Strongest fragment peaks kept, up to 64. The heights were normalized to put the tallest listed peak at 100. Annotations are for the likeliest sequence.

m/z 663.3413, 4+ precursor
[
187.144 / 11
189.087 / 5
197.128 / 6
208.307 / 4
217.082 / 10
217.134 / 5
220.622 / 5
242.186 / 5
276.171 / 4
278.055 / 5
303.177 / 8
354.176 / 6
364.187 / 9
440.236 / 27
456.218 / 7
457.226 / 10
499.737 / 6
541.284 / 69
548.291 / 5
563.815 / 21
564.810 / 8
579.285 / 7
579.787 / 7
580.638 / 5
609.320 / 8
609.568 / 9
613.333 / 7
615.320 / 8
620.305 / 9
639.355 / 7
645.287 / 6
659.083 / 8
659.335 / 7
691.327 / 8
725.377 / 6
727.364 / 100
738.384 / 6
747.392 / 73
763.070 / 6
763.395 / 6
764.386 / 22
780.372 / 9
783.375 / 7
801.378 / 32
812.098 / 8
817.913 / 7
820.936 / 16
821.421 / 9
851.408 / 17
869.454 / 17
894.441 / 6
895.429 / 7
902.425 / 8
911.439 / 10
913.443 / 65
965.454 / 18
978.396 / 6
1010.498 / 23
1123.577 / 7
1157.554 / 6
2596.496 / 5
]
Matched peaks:
- y2 +QR, 303.18
- y3 +H, 440.24
- y3++, 220.62
- y4 +T, 541.28
- y5 +W, 727.36
- y5++, 364.19
- y6 +W, 913.44
- y6++, 457.23
- y7+++ +F, 354.18
- y8 +P, 1157.55
- y8++, 579.29
- y11++ +KQN, 764.39
- y12++ +L, 820.94
- y13+++ +V, 580.64
- y17+++, 763.07
- y18+++ +F, 812.10
- y18++++, 609.32
- b2 +TD, 217.08
- b5 +FKQ, 620.31
- b6 +Y, 783.38
- b7 +Q, 911.44
- b7++, 456.22
- b8 +V, 1010.50
- b9 +L, 1123.58
- b12++ +KQN, 747.39
- b14++ +PF, 869.45
- y6-H2O, 895.43
- y10-H2O++, 691.33
- b12-H2O++, 738.38
- a2, 189.09
- precursor-NH3++++, 659.08
- LK internal, 242.19
- FK internal, 276.17
- y8++ isotope, 579.79
- y18++++ isotope, 609.57
- precursor-NH3++++ isotope, 659.34
Proposed sequence: TDFKQYQVLKQNPFWWTHQR, 99%
Formula: C125H176N34O31 | Theoretical neutral mass: 2649.3241 Da | Precursor mass error: +4.5 ppm | Source protein: Pre-mRNA-processing-splicing factor 8 (PRPF8, Q6P2Q9) | Order not fixed by the main ion series: T1-D2, K4-Q5, K10-N12, Q19-R20

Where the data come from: Source species: Homo sapiens. Conditions of this sample: strain: HEK293T; material: cells. Proteolysis: trypsin. Peptides were fragmented with HCD.